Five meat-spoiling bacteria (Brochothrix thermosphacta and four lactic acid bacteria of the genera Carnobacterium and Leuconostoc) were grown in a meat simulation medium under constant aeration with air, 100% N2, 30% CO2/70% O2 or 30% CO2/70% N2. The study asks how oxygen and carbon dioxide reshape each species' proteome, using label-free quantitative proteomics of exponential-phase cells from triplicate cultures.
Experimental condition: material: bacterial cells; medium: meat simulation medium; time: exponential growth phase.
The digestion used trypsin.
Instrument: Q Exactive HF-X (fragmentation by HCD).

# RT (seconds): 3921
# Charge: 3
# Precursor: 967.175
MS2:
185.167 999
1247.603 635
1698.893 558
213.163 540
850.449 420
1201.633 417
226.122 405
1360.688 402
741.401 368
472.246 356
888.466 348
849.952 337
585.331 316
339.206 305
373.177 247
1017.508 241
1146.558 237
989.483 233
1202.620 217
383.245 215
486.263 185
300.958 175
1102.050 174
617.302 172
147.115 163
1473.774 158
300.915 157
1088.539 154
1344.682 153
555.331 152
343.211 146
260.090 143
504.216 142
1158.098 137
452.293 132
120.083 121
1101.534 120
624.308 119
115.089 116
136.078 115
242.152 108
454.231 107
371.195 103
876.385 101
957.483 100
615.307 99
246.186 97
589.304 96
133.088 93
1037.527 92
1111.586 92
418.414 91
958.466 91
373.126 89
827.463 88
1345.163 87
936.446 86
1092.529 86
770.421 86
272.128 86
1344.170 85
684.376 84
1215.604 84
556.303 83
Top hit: VISGDILEM[Oxidation]NLPQIITEEFGETAHVK (high, 99%)
Modifications: oxidation on M9
Backbone bonds with an ion: 18 of 25
From protein: Ribosomal RNA small subunit methyltransferase A (rsmA, A0ABP2B8C0)
Fragment ions: 120.083 = imm F; 147.115 = y_1; 185.167 = a_2; 213.163 = b_2; 226.122 = int(PQ); 242.152 = int(QI); 246.186 = y_2; 260.090 = int(SGD); 339.206 = b_4-H2O; 373.177 = int(ISGD); 383.245 = y_3; 452.293 = int(LPQI); 454.231 = b_5-H2O; 472.246 = b_5; 504.216 = int(LEM[Oxidation]N); 555.331 = y_5; 585.331 = b_6; 615.307 = y_11-H2O++; 624.308 = y_11++; 684.376 = y_6; 741.401 = y_7; 827.463 = b_8; 849.952 = y_15++; 850.449 = y_15++ iso1; 888.466 = y_8; 1017.508 = y_9; 1088.539 = b_10; 1146.558 = y_10; 1158.098 = y_20++; 1201.633 = b_11; 1247.603 = y_11; 1344.170 = y_24++; 1344.682 = y_24++ iso1; 1360.688 = y_12; 1473.774 = y_13; 1698.893 = y_15